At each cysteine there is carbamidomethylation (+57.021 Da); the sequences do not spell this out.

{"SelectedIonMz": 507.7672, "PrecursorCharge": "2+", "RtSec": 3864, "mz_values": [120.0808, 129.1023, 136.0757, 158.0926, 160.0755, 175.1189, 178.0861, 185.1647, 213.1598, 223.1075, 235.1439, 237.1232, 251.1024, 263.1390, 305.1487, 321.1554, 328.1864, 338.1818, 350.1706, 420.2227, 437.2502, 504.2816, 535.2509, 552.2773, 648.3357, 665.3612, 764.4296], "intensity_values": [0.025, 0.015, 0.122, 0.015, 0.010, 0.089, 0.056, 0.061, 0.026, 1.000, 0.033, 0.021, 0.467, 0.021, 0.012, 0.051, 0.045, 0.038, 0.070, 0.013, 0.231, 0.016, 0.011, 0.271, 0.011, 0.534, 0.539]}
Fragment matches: y1+ (175.1189), y2+ (338.1818), y3+ (437.2502), y4+ (552.2773), y5+ (665.3612), y6+ (764.4296), b2+ (251.1024), b3+ (350.1706), y1-NH3+ (158.0926), y2-NH3+ (321.1554), y3-NH3+ (420.2227), y4-NH3+ (535.2509), y5-NH3+ (648.3357), a2+ (223.1075), int VL-CO (185.1647), int VL (213.1598), int YV-CO (235.1439), int YV (263.1390), int VLD (328.1864), imm Y (136.0757)
Assignment: SYVLDVYR
How sure: secure, 99%
Molecular formula: C47H71N11O14 | Bonds covered: 6 of 7 | Taxon: Phaffia rhodozyma | Precursor neutral mass: 1013.520 Da | Residues the ladder does not order: S1-Y2

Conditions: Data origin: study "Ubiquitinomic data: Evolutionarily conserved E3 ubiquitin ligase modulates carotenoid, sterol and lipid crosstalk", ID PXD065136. This sample is of Phaffia rhodozyma origin. Experimental condition: strain: CBS 6938; material: cells; time: 12 h culture; extract: K-ε-GG ubiquitin remnant peptide enrichment. The peptides come from proteins digested with trypsin. Recorded with HCD fragmentation (instrument: Q Exactive HF-X).